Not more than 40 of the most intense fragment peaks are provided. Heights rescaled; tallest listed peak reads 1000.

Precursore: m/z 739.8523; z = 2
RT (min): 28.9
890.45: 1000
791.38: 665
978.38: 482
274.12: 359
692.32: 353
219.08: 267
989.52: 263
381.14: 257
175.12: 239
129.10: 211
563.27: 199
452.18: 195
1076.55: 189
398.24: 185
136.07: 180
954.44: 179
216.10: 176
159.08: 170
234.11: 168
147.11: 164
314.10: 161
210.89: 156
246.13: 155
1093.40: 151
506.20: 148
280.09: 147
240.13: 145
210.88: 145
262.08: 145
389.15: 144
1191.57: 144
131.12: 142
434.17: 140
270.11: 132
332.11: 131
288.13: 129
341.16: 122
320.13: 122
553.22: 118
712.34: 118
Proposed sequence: ASEDSVVVESSVDR [0.99]
Modified residues: none; Theoretical neutral mass: 1477.6896 Da; Mass error: +0.3 ppm; Observed mass: 1477.690 Da; Order not shown by the fragments: A1-S2, S10-D13
Ions assigned: 159.08 -> b2 | 175.12 -> y1 | 270.11 -> b3-H2O | 314.10 -> internal-SED-H2O | 332.11 -> internal-SED | 563.27 -> y5 | 692.32 -> y6 | 791.38 -> y7 | 890.45 -> y8 | 989.52 -> y9 | 1076.55 -> y10 | 1191.57 -> y11

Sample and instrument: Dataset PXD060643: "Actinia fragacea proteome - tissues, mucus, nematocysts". This sample is of Actinia fragacea origin. Conditions of this sample: extract: SDT buffer protein extract, trypsin digest. Proteins were proteolysed with trypsin. Note that the instrument was Q Exactive HF.